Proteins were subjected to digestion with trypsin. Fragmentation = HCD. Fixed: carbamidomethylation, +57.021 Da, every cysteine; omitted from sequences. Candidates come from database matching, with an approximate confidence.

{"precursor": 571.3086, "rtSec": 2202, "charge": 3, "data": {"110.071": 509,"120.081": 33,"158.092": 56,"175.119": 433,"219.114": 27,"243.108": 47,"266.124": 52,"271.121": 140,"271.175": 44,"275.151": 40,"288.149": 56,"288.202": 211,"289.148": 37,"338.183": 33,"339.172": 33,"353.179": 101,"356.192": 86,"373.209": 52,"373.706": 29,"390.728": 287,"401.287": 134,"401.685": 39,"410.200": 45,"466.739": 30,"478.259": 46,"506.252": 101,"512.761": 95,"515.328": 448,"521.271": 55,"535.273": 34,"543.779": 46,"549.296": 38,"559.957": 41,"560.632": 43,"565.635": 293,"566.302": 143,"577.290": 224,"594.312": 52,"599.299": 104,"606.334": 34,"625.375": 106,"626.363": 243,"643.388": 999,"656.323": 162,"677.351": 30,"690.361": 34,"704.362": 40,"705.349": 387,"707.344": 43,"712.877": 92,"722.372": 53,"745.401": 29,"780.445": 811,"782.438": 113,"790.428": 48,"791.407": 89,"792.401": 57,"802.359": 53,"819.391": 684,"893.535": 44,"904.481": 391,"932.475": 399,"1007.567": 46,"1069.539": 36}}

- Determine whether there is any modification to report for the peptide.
  Yes: deamidation on Q7.

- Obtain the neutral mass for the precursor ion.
  1710.904 Da, which is the difference m/z − 1.00728 multiplied by 3.

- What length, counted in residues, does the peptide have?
  Residue count: 15.

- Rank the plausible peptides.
  ASKFAAQ[Deamidated]NLHQNLIR
How sure: fairly high
Other contenders: ASKFAAQN[Deamidated]LHQNLIR - very low

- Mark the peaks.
  110.071 (H immonium); 120.081 (F immonium); 158.092 (y1-NH3); 175.119 (y1); 219.114 (FA internal); 243.108 (QN internal); 266.124 (HQ internal); 271.175 (y2-NH3); 288.202 (y2); 353.179 (b7²⁺); 356.192 (QNL internal); 390.728 (y6²⁺); 401.287 (y3); 401.685 (b8-NH3²⁺); 410.200 (b8²⁺); 466.739 (b9²⁺); 515.328 (y4); 535.273 (b10²⁺); 565.635 (precursor-NH3³⁺); 599.299 (b11²⁺); 626.363 (y5-NH3); 643.388 (y5); 656.323 (b12²⁺); 704.362 (b13-NH3²⁺); 705.349 (b7); 712.877 (b13²⁺); 780.445 (y6); 802.359 (b8-NH3); 819.391 (b8); 893.535 (y7); 904.481 (a9); 932.475 (b9); 1007.567 (y8); 1069.539 (b10)

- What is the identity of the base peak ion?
  The ion y5 accounts for m/z 643.388: the last 5 residues (QNLIR), charge 1+.

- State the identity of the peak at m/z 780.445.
  The annotation at m/z 780.445 is y6, which stands for the last 6 residues (HQNLIR), charge 1+.

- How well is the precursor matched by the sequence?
  The error is -7.3 ppm relative to the theoretical m/z of 571.3128.